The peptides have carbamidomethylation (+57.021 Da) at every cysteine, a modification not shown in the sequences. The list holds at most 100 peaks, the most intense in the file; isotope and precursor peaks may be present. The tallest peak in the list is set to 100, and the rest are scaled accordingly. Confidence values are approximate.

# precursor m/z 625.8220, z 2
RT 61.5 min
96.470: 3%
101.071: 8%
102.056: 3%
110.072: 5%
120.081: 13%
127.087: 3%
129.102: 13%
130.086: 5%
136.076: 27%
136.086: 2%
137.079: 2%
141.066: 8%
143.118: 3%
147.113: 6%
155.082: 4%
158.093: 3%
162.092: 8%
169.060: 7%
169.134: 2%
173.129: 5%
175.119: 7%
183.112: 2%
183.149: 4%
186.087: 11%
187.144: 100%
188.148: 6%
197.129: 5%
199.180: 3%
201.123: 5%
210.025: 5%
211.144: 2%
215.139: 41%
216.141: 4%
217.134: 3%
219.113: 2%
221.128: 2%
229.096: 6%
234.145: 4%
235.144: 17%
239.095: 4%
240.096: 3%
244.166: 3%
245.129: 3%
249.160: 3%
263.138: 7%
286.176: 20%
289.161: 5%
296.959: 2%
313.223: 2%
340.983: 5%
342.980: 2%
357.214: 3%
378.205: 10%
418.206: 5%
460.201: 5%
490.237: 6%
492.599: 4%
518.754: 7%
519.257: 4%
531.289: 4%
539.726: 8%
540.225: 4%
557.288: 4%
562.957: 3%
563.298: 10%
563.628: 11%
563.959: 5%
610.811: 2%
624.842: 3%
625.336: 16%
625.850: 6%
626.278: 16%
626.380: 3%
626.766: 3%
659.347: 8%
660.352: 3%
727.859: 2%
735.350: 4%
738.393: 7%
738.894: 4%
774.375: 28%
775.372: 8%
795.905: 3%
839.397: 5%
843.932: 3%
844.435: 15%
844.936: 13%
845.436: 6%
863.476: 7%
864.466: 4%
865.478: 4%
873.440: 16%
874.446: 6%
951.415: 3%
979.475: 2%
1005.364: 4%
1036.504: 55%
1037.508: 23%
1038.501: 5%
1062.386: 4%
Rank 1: TIYVDQLENR (0.99)
PTMs: none
Precursor mass error: -0.7 ppm
Explained intensity: 51%
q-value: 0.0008
Organism: Pristionchus pacificus
Neutral mass: 1249.629 Da
Residues the ladder does not order: T1-I2
Fragment assignments: 101.071 Imm-Q, 102.056 Imm-E, 136.076 Imm-Y, 137.079 Imm-Y+i, 158.093 y1-NH3, 175.119 y1, 187.144 a2, 188.148 a2+i, 197.129 b2-H2O, 215.139 b2, 216.141 b2+i, 235.144 int. YV-CO, 263.138 int. YV, 289.161 y2, 378.205 b3, 418.206 y3, 518.754 y8(2+), 519.257 y8(2+)+i, 531.289 y4, 659.347 y5, 660.352 y5+i, 774.375 y6, 775.372 y6+i, 873.440 y7, 874.446 y7+i, 1036.504 y8, 1037.508 y8+i

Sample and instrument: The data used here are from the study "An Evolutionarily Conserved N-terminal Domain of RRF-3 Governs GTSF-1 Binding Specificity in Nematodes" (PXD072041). Organisms in this study: Caenorhabditis briggsae and Pristionchus pacificus. The sample: material: whole animals (gravid adults); genotype: wild type; treatment: IgG control (rabbit IgG); time: adult; extract: immunoprecipitation. Proteolysis was carried out with trypsin. The instrument in this experiment was Q Exactive Plus; ions were fragmented by HCD.